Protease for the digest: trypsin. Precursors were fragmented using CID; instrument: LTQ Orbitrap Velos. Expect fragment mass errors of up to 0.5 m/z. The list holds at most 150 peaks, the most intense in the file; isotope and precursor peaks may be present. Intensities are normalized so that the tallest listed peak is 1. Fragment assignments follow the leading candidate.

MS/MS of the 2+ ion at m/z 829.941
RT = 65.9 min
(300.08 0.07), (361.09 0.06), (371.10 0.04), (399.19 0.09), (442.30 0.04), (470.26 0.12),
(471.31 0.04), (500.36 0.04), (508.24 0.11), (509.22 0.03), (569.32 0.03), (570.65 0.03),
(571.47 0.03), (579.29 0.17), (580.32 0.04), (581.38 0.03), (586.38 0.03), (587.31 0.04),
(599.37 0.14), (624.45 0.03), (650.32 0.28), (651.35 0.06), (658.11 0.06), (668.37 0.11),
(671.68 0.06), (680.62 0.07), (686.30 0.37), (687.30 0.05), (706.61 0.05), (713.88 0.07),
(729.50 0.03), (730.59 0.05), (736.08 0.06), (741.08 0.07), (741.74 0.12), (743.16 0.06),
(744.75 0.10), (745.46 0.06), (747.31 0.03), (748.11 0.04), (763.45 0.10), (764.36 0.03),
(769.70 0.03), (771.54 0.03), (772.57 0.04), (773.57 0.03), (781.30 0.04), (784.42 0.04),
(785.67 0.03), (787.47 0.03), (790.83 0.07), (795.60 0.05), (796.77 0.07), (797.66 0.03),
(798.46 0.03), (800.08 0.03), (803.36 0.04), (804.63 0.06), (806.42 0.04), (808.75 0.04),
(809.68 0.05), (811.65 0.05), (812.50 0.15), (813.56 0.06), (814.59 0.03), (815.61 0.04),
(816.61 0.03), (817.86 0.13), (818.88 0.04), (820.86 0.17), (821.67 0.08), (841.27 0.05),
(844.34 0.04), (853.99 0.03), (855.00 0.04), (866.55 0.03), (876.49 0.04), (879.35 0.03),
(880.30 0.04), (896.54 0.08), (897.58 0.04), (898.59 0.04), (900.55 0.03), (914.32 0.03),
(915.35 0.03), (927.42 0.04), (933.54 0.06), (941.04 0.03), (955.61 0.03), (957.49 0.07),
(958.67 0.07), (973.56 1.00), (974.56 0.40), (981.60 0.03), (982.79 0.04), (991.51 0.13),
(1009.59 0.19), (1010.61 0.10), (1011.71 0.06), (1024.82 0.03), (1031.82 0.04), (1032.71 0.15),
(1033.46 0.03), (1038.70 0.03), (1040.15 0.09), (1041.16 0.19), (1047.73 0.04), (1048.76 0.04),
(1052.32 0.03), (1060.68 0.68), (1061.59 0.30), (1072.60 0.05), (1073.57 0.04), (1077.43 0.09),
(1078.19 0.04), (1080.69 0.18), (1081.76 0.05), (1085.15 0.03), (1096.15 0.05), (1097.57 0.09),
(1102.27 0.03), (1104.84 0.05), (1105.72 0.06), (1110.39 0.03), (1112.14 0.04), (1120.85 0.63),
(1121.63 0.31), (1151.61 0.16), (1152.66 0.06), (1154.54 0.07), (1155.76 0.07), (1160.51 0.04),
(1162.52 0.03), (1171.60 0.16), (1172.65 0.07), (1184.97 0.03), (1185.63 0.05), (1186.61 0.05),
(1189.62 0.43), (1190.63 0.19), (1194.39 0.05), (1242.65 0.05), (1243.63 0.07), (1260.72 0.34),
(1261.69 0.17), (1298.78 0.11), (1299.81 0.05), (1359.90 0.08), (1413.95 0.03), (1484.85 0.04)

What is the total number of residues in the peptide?
It contains 16 residues.

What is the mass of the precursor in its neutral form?
It is 1657.867 Da, since (m/z − 1.00728) × 2 gives that value.

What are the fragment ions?
508.24 = y4+ | 579.29 = y5+ +A | 650.32 = y6+ +A | 763.45 = y7+ +I | 876.49 = y8+ +I | 973.56 = y9+ +P | 1060.68 = y10+ +S | 1189.62 = y11+ +E | 1260.72 = y12+ +A | 1359.90 = y13+ +V | 300.08 = b3+ +AVE | 399.19 = b4+ +V | 470.26 = b5+ +A | 599.37 = b6+ +E | 686.30 = b7+ +S | 896.54 = b9+ +PI | 1009.59 = b10+ +I | 1080.69 = b11+ +A | 1151.61 = b12+ +A | 1298.78 = b13+ +F | 1484.85 = b15+ +DA | 1171.60 = y11-H2O+ | 1242.65 = y12-H2O+ | 1243.63 = y12-NH3+ | 668.37 = b7-H2O+ | 991.51 = b10-H2O+ | 442.30 = a5+ | 820.86 = p-H2O++ | 471.31 = b5+ isotope | 509.22 = y4+ isotope | 580.32 = y5+ isotope | 651.35 = y6+ isotope | 687.30 = b7+ isotope | 764.36 = y7+ isotope | 897.58 = b9+ isotope | 974.56 = y9+ isotope | 1010.61 = b10+ isotope | 1061.59 = y10+ isotope | 1081.76 = b11+ isotope | 1152.66 = b12+ isotope | 1190.63 = y11+ isotope | 1261.69 = y12+ isotope | 1299.81 = b13+ isotope

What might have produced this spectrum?
AVEVAESPIIAAFDAR (prob. 99%)

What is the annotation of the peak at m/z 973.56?
At m/z 973.56: y9+, corresponding to the last 9 residues (PIIAAFDAR), charge 1+.

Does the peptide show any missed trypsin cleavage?
Zero.

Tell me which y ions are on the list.
y4, y5, y6, y7, y8, y9, y10, y11, y12 and y13.